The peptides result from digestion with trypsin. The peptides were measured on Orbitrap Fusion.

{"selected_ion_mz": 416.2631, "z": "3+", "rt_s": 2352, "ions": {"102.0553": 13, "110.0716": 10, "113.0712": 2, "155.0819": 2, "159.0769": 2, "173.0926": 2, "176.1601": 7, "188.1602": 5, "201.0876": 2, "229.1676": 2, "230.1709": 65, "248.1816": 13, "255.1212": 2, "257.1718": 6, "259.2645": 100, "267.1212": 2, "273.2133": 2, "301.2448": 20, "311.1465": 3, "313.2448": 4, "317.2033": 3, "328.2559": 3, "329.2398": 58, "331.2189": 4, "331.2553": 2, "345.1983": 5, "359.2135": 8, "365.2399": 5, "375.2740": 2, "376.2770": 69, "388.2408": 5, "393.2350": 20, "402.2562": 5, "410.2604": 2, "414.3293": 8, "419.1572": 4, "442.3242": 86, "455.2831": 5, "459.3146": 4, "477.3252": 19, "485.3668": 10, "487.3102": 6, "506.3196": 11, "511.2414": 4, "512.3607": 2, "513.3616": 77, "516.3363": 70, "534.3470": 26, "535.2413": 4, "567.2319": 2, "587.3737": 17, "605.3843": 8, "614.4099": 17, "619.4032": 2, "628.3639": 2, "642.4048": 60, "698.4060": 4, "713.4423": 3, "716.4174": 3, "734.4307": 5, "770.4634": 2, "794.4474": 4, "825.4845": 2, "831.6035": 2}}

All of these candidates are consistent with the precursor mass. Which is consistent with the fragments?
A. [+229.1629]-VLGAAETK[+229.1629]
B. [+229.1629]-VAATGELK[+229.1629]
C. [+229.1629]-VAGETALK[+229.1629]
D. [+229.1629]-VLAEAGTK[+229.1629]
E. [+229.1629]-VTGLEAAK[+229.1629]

D, which is [+229.1629]-VLAEAGTK[+229.1629].

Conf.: 99%
Fragment assignments: immonium E at 102.0553, internal-GT at 159.0769, internal-AE-CO at 173.0926, internal-AE at 201.0876, whole tag at 230.1709, a1 at 301.2448, b1 at 329.2398, y1 at 376.2770, parent-H2O^3 at 410.2604, a2 at 414.3293, b2 at 442.3242, y2-H2O at 459.3146, y2 at 477.3252, a3 at 485.3668, b3 at 513.3616, y3-H2O at 516.3363, y3 at 534.3470, y4-H2O at 587.3737, y4 at 605.3843, a4 at 614.4099, b4 at 642.4048, b5 at 713.4423, y5-H2O at 716.4174, y5 at 734.4307, b6 at 770.4634